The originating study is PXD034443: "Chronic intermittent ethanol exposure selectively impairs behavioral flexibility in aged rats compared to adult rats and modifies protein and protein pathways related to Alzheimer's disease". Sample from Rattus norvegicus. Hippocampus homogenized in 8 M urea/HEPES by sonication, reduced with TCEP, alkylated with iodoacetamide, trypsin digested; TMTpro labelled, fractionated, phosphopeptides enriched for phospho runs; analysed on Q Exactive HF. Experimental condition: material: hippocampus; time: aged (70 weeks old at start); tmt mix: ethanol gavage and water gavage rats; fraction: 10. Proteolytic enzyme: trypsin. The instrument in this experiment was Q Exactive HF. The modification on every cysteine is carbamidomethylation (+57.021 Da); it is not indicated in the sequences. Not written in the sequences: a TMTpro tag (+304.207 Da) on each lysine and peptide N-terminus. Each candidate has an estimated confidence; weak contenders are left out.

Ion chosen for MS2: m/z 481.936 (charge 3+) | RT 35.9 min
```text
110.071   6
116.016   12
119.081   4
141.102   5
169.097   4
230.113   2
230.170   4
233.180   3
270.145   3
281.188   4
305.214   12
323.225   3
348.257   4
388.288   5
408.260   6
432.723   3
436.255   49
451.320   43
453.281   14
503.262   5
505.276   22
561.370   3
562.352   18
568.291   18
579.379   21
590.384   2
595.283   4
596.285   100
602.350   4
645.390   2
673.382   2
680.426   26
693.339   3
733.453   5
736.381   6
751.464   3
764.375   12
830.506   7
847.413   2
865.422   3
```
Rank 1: MCPATQK, probability 99%
Modifications: only the fixed ones
Chemical formula: C49[13C]14H108N12[15N]4O17S2
Calculated monoisotopic mass: 1442.7871 Da
Matched intensity: 78%
Backbone bonds with an ion: 6 of 6
From protein: Pinin (Pnn, D3ZAY8)
Position in protein: 248-254
Taxon: Rattus norvegicus
Observed mass: 1442.786 Da
Residues whose order the peaks leave open: none
Fragment assignments:
```text
110.071   6 n/a
116.016   12 n/a
119.081   4 n/a
141.102   5 int PA-CO
169.097   4 int PA
230.113   2 int TQ
230.170   4 n/a
233.180   3 n/a
270.145   3 int PAT
281.188   4 n/a
305.214   12 intact tag
323.225   3 n/a
348.257   4 n/a
388.288   5 n/a
408.260   6 a1
432.723   3 n/a
436.255   49 b1
451.320   43 y1
453.281   14 n/a
503.262   5 n/a
505.276   22 n/a
561.370   3 y2-H2O
562.352   18 y2-NH3
568.291   18 a2
579.379   21 y2
590.384   2 n/a
595.283   4 n/a
596.285   100 b2
602.350   4 n/a
645.390   2 n/a
673.382   2 n/a
680.426   26 y3
693.339   3 b3
733.453   5 y4-H2O
736.381   6 a4
751.464   3 y4
764.375   12 b4
830.506   7 y5-H2O
847.413   2 b5-H2O
865.422   3 b5
```